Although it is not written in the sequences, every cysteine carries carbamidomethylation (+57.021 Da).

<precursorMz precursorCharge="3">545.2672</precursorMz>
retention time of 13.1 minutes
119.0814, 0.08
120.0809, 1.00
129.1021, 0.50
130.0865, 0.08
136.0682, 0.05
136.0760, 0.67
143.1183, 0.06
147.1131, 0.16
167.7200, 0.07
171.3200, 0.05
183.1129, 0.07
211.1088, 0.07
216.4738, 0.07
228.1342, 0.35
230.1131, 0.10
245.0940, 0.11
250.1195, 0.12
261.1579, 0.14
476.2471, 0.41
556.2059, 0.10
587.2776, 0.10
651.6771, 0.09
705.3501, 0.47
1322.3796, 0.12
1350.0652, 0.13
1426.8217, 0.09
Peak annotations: y1 +K at 147.1131; y2 +N at 261.1579; y4 +TN at 476.2471; y6 +TQ at 705.3501; b2 +IN at 228.1342; y1-H2O at 129.1021; y1-NH3 at 130.0865; y4-NH3²⁺ at 230.1131; y5-NH3 at 587.2776; b2-NH3 at 211.1088; int NYYD at 556.2059; Imm-F at 120.0809; Imm-Y at 136.0760
Peptide call: INYYDFLTQTNNK
Assignment confidence: high
PTMs: none
Explained intensity: 79%
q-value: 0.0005
From protein: Serine/threonine-protein kinase CtkA (ctkA, Q9ZKJ5)
Taxon: Helicobacter pylori
Observed mass: 1632.780 Da
Residues whose order the peaks leave open: I1-N2, Y3-L7, T8-Q9, T10-N11

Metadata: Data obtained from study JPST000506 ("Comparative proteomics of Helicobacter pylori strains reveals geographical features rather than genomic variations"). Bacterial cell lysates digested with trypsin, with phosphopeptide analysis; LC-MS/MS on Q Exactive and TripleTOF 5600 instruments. The sample: organism: Helicobacter pylori. Proteolysis was carried out with trypsin.